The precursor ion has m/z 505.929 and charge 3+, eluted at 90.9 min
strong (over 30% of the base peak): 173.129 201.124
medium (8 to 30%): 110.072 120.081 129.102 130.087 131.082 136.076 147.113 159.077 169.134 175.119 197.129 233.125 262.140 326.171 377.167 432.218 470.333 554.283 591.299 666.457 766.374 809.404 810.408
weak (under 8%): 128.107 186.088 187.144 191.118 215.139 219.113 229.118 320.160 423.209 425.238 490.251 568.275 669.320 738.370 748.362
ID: PVEVEVPPTTYER - near certain, 99%
Molecular formula: C68H106N16O23; Calculated mass: 1514.7617 Da; Explained intensity: 24%; Bond coverage: 9 of 12; Protein: Cytochrome oxidase c subunit VIb (cox-6b, Q9BL34); Protein positions: 2-14; Organism: Caenorhabditis elegans; Precursor neutral mass: 1514.765 Da; Order taken from the database: P1-V2, T10-E12
Fragment ions:
ion	m/z
imm(Y)	136.08
a2	169.13
y1	175.12
b2	197.13
b3	326.17
y7-H2O++	423.21
b4	425.24
y7++	432.22
b5	554.28
y4	568.28
y5	669.32
y6-H2O	748.36
y6	766.37

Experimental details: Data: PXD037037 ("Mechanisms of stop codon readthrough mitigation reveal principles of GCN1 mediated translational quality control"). Species in the dataset: Caenorhabditis elegans and Homo sapiens. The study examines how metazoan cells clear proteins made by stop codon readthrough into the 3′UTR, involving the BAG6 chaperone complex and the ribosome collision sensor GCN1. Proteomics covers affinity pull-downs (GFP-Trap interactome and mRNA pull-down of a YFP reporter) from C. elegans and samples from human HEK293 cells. The peptides come from proteins digested with trypsin. MS instrument: Q Exactive HF | fragmentation: HCD.